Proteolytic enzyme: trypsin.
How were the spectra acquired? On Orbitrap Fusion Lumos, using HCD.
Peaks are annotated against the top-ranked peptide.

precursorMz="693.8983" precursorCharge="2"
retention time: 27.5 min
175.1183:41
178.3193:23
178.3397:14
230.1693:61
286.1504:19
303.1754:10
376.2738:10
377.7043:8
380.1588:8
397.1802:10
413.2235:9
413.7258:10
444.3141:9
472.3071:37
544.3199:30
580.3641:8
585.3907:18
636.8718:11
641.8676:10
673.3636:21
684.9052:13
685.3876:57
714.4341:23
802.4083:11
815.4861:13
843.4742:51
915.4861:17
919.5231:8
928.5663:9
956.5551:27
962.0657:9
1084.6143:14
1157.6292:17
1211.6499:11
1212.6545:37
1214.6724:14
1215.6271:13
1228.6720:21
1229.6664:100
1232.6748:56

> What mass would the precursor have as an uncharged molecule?
1385.782 Da, where the mass equals 2 times (m/z − 1.00728).

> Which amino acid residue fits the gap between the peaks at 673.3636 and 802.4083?
A difference of 129.0447 is observed; it matches glutamate (E), residue mass 129.0426.

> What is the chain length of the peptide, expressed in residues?
Its length is 9 residues.

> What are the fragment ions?
175.1183 y1 +R, 303.1754 y2 +Q, 544.3199 y4 +LQ, 673.3636 y5 +E, 802.4083 y6 +E, 915.4861 y7 +I, 636.8718 y8²⁺ +K(+229.16), 472.3071 b2 +NK(+229.16), 585.3907 b3 +I, 714.4341 b4 +E, 843.4742 b5 +E, 956.5551 b6 +L, 1084.6143 b7 +Q, 1212.6545 b8 +Q, 286.1504 y2-NH3, 413.2235 y3-H2O, 413.7258 b5-NH3²⁺, 444.3141 a2, 928.5663 a6, 685.3876 prec-NH3²⁺, 230.1693 cleaved tag

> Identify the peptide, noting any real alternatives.
NK(+229.16)IEELQQR
Certainty: 0.99
Lower-ranked matches: none

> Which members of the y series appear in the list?
y1, y2, y4, y5, y6, y7 and y8.

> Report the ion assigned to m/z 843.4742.
The ion b5 gives the peak at m/z 843.4742; it corresponds to the first 5 residues (NKIEE), charge 1+.

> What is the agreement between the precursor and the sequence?
Theory gives m/z 693.8988; the error is then -0.7 ppm.